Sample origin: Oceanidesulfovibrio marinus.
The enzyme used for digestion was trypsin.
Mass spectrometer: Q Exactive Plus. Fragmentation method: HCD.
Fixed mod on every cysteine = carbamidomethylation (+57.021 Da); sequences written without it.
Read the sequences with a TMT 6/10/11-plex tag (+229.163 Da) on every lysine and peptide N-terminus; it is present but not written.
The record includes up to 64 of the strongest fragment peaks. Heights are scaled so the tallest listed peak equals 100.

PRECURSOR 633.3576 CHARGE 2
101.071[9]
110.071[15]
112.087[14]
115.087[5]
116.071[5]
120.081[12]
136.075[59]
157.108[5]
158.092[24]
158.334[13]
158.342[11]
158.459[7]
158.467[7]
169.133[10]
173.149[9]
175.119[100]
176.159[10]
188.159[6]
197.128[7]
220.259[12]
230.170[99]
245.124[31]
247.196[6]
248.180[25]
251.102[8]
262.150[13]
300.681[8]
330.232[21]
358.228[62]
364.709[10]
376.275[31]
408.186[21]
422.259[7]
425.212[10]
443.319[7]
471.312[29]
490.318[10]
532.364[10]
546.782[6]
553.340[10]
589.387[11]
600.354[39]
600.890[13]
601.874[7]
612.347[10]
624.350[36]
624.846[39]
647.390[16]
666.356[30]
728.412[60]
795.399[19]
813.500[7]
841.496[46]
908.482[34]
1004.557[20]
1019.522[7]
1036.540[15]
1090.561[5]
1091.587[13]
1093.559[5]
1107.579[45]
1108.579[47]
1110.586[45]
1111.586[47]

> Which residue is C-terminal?
R, arginine.

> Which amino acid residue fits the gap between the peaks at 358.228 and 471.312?
The spacing comes out at 113.084. That corresponds to leucine or isoleucine (L/I), residue mass 113.084.

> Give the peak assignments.
175.119: y1
262.150: y2
425.212: y3
666.356: y5
795.399: y6
908.482: y7
358.228: b1
471.312: b2
600.354: b3
728.412: b4
841.496: b5
1004.557: b6
1091.587: b7
157.108: y1-H2O
158.092: y1-NH3
245.124: y2-NH3
408.186: y3-NH3
330.232: a1
443.319: a2
813.500: a5
624.350: p-H2O^2
624.846: p-NH3^2
251.102: internal-YS
101.071: imm Q
112.087: imm R-NH3
136.075: imm Y
230.170: cleaved tag

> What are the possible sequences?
{"QIEQIYSR": 0.99}

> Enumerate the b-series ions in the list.
b1, b2, b3, b4, b5, b6 and b7.

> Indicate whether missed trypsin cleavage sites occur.
None were missed.

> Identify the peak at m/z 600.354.
Peak m/z 600.354 -> b3: the first 3 residues (QIE), charge 1+.

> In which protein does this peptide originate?
Ribonuclease G (DQK91_10125, A0A6P1ZGU9), residues 284 to 291; the same sequence is also encoded elsewhere (other genes: 1).